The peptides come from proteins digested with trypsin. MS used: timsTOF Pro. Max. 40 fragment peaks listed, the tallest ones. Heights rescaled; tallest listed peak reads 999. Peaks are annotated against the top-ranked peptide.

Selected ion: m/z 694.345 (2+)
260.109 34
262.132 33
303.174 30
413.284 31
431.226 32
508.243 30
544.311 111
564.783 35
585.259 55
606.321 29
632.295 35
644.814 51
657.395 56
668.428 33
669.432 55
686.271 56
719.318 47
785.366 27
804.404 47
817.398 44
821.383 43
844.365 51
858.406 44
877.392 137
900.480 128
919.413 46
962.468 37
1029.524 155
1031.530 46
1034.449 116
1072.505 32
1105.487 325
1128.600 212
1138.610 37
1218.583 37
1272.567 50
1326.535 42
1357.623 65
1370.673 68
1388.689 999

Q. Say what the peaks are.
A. 260.11 b2, 303.17 y2, 431.23 y3, 544.31 y4, 644.81 y10(2+), 657.40 y5, 844.37 b7, 900.48 y7, 1029.52 y8, 1128.60 y9

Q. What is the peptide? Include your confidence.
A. VC(cam)VENELLQQR (prob. 0.99)

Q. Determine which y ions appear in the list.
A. y2, y3, y4, y5, y7, y8, y9 and y10.

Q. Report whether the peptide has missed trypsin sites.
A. No site was missed.

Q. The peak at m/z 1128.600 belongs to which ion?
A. The peak at m/z 1128.600 is y9: the last 9 residues (VENELLQQR), charge 1+.

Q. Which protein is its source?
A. AAA+ ATPase domain-containing protein (PDIGIT_LOCUS481, A0A9W4U323), residues 377 to 387.